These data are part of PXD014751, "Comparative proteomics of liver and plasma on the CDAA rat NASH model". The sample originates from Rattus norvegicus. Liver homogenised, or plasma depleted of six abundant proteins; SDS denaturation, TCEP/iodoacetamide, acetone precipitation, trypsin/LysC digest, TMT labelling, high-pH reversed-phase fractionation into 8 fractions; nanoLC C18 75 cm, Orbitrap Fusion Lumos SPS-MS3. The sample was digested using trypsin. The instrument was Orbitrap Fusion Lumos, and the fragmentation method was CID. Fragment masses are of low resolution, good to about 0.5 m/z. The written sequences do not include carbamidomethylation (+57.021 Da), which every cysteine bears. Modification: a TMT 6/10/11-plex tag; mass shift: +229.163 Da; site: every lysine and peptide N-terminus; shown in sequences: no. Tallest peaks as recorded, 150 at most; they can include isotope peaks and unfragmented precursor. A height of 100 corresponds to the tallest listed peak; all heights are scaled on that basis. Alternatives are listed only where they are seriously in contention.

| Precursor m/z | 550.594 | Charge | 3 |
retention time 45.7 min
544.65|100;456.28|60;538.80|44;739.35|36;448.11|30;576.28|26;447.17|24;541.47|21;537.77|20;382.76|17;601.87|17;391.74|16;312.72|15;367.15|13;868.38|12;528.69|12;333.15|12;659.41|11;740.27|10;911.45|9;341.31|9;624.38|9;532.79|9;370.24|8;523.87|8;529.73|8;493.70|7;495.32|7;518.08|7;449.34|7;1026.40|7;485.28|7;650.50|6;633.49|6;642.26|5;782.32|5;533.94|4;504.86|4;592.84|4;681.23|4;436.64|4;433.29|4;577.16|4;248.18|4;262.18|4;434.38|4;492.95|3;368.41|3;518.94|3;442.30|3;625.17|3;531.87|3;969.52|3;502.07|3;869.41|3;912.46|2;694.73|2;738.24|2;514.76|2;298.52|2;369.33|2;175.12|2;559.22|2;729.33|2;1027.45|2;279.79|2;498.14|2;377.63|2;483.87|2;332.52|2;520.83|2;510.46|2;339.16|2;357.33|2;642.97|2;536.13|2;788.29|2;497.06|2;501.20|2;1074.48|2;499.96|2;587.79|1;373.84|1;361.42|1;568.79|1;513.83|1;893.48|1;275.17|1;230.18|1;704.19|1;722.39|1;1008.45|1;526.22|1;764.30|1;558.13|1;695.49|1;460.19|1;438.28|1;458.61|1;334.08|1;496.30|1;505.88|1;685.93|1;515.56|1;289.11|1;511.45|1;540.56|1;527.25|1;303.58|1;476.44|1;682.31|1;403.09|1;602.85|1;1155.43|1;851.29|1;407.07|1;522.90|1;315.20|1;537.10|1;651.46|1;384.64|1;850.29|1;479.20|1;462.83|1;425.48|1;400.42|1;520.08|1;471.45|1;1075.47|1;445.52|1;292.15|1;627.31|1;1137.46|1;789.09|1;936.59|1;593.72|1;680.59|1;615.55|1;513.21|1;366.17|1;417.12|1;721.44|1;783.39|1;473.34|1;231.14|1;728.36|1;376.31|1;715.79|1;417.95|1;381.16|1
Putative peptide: HQEGTEYQDASR
Match probability: 0.99
Modified residues: only the fixed ones | Elemental formula: C65[13C]4H105N20[15N]O26 | Share of listed intensity explained: 63% | Bond coverage: 11 of 11 | Organism: Rattus norvegicus | Observed mass: 1648.760 Da | Stretches of unproven order: none
Peaks accounted for: y1 at 175.12, y2 at 262.18, y3 at 333.15, y4 at 448.11, y5 at 576.28, y6 at 739.35, y6^2+ at 370.24, y7 at 868.38, y8 at 969.52, y8^2+ at 485.28, y9 at 1026.40, y11^2+ at 642.26, b1 at 367.15, b2 at 495.32, b2^2+ at 248.18, b3 at 624.38, b3^2+ at 312.72, b4^2+ at 341.31, b5 at 782.32, b5^2+ at 391.74, b6 at 911.45, b6^2+ at 456.28, b7^2+ at 537.77, b8^2+ at 601.87, b9^2+ at 659.41, b10^2+ at 694.73, b11^2+ at 738.24, y5-NH3 at 559.22, b6-H2O^2+ at 447.17, b7-H2O^2+ at 528.69, precursor-H2O^3+ at 544.65, b2 M+1 at 496.30, y5 M+1 at 577.16, y6 M+1 at 740.27, b5 M+1 at 783.39, y7 M+1 at 869.41, b6 M+1 at 912.46, y9 M+1 at 1027.45